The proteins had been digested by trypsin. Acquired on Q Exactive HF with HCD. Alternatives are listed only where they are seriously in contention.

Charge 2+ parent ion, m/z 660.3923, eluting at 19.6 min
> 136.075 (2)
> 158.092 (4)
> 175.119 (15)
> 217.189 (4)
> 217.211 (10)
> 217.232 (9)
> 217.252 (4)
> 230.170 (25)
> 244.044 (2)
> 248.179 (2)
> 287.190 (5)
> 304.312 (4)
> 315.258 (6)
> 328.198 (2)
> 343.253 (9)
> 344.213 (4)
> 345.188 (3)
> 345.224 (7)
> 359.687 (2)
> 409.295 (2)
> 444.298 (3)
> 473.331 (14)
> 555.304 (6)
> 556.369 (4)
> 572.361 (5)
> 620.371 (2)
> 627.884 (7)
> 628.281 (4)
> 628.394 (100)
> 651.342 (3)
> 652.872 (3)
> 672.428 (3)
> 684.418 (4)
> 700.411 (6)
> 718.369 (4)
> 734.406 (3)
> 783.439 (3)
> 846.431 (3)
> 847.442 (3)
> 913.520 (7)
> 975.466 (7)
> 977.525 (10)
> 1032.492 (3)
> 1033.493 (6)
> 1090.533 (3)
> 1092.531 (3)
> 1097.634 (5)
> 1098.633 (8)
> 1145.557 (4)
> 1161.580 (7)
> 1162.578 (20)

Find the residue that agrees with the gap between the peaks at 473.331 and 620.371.
That is a gap of 147.040, so it matches methionine (M) with oxidation (residue mass 147.035).

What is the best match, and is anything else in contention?
[+229.1629]-ITQQM[+15.9949]PK[+229.1629]
Certainty: 0.99
Could also be: n/a

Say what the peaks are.
y2 = 473.331, y3 = 620.371, y6 = 977.525, b1 = 343.253, b2 = 444.298, b3 = 572.361, b4 = 700.411, b5 = 847.442, y4-CH4SO = 684.418, a1 = 315.258, parent-CH4SO^2 = 628.394, intact tag = 230.170